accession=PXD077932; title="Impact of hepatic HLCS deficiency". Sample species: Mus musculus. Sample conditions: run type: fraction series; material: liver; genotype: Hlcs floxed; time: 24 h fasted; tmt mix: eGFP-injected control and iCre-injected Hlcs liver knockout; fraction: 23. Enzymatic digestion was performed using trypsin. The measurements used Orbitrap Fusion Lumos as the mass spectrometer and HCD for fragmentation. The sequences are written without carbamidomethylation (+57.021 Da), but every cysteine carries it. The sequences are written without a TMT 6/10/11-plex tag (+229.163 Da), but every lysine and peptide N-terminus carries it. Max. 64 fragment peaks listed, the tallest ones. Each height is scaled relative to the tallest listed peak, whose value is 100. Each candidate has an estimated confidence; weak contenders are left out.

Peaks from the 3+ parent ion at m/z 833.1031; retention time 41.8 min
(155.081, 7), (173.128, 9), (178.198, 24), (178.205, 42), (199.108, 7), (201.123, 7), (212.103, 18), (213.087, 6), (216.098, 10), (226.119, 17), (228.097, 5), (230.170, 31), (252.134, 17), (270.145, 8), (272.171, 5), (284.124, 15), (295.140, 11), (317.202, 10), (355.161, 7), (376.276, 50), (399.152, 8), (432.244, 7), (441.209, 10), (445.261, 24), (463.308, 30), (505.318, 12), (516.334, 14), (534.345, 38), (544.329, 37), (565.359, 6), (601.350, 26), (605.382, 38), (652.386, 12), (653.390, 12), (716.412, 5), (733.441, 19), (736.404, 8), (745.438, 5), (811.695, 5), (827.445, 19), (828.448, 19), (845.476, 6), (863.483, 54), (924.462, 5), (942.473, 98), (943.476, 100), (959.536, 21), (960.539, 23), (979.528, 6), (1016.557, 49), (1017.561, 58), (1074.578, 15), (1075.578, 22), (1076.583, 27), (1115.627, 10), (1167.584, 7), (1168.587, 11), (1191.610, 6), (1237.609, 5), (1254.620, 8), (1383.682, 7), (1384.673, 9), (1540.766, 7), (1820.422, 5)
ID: SQVGPEDPQSQVGPEQAASK (almost certain)
Elemental formula: C100[13C]8H175N27[15N]2O38 | Theoretical neutral mass: 2496.2862 Da | Matched intensity: 67% | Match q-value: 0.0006 | Species: Mus musculus
Identified fragments: 943.476 = b7 M+1, 942.473 = b7, 1017.561 = y8 M+1, 376.276 = y1, 1016.557 = y8, 534.345 = y3, 605.382 = y4, 544.329 = b3, 230.170 = whole tag, 463.308 = y2, 601.350 = b4, 445.261 = b2, 960.539 = y7 M+1, 959.536 = y7, 828.448 = b6 M+1, 827.445 = b6, 733.441 = y5, 226.119 = int. PQ, 284.124 = int. GPE, 516.334 = a3, 1115.627 = y9, 441.209 = int. PQSQ, 317.202 = b1, 216.098 = int. QS, 1254.620 = b10, 399.152 = int. GPED, 1167.584 = b9, 155.081 = int. GP, 355.161 = int. PEQ, 213.087 = int. DP, 924.462 = b7-H2O, 716.412 = y5-NH3